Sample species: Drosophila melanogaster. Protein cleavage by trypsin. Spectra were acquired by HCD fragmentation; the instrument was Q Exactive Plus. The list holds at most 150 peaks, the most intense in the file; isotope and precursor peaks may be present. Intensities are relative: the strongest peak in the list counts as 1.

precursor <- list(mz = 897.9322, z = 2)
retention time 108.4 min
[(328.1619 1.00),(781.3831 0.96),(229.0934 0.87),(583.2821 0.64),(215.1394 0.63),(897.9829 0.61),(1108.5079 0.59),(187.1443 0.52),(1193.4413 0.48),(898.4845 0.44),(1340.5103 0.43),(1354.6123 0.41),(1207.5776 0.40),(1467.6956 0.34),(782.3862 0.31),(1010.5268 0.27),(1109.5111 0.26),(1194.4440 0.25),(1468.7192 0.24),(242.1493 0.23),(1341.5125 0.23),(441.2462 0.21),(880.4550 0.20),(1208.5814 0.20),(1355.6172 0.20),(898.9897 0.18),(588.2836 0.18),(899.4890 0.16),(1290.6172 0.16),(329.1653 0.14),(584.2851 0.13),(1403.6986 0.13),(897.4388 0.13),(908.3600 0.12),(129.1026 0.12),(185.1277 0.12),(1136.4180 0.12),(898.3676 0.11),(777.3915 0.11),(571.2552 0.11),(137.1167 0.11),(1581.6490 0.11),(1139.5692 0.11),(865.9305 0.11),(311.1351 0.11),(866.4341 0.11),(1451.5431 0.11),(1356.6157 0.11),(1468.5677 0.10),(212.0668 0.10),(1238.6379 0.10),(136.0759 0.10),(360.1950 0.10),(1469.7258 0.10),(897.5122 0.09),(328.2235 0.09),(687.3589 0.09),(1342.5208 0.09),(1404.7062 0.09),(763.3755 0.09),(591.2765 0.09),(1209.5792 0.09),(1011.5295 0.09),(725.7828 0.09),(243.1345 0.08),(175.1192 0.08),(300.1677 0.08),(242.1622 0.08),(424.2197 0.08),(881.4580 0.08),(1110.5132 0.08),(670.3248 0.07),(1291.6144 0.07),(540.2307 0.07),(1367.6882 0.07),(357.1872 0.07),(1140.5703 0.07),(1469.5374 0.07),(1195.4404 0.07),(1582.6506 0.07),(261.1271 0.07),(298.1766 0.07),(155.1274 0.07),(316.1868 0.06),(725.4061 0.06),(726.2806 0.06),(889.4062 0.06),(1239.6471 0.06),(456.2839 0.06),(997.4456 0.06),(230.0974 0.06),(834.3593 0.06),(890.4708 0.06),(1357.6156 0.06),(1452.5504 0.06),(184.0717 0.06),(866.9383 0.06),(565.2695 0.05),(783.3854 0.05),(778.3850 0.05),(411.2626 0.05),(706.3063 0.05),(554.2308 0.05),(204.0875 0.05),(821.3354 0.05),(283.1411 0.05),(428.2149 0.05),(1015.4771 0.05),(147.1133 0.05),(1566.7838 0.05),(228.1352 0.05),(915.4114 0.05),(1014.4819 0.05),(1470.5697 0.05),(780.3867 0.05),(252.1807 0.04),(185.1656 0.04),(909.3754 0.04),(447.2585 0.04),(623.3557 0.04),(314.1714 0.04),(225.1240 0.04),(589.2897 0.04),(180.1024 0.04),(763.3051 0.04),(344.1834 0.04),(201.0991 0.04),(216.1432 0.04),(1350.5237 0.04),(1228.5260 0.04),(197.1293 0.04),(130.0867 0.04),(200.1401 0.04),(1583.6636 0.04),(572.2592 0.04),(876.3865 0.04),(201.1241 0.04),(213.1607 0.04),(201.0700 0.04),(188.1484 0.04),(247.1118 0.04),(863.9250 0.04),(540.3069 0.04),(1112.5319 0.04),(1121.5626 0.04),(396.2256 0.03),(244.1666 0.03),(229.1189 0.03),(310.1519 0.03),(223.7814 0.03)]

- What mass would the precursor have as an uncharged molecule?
  It comes to 1793.850 Da, via (m/z − 1.00728) × 2.

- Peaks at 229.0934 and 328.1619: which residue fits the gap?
  gap=99.0685; residue=valine (V); residue mass=99.0684

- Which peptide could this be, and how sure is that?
  NNVLM(ox)VC(nem)VPTPEDSK(+8), probability 99%

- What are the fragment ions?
  137.1167 [y1-H2O], 155.1274 [y1], 185.1656 [int. VL-CO], 197.1293 [int. VP], 201.0991 [a2], 212.0668 [b2-NH3], 213.1607 [int. VL], 229.0934 [b2], 230.0974 [b2 M+1], 242.1622 [y2], 247.1118 [int. M(ox)V], 261.1271 [int. LM(ox)], 298.1766 [int. VPT], 300.1677 [a3], 310.1519 [b3-H2O], 311.1351 [b3-NH3], 328.1619 [b3], 329.1653 [b3 M+1], 357.1872 [y3], 360.1950 [int. VLM(ox)], 424.2197 [b4-NH3], 441.2462 [b4], 540.2307 [int. PTPED], 565.2695 [y5-H2O], 571.2552 [b5-NH3], 572.2592 [b5-NH3 M+1], 583.2821 [y5], 584.2851 [y5 M+1], 588.2836 [b5], 589.2897 [b5 M+1], 623.3557 [b6-CH4SO], 670.3248 [b6-NH3], 763.3755 [y7-H2O], 781.3831 [y7], 782.3862 [y7 M+1], 783.3854 [y7 M+2], 865.9305 [prec-CH4SO^2+], 866.4341 [prec-CH4SO^2+ M+1], 866.9383 [prec-CH4SO^2+ M+2], 880.4550 [y8], 881.4580 [y8 M+1], 915.4114 [b7], 997.4456 [b8-NH3], 1014.4819 [b8], 1015.4771 [b8 M+1], 1108.5079 [y9], 1109.5111 [y9 M+1], 1110.5132 [y9 M+2], 1207.5776 [y10], 1208.5814 [y10 M+1], 1209.5792 [y10 M+2], 1290.6172 [y11-CH4SO], 1291.6144 [y11-CH4SO M+1], 1354.6123 [y11], 1355.6172 [y11 M+1], 1356.6157 [y11 M+2], 1357.6156 [y11 M+3], 1403.6986 [y12-CH4SO], 1404.7062 [y12-CH4SO M+1], 1467.6956 [y12]

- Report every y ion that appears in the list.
  y1, y2, y3, y5, y7, y8, y9, y10, y11 and y12.

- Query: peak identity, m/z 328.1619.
  m/z 328.1619, ion b3, the first 3 residues (NNV), charge 1+.

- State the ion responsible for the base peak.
  The ion at m/z 328.1619 is b3, corresponding to the first 3 residues (NNV), charge 1+.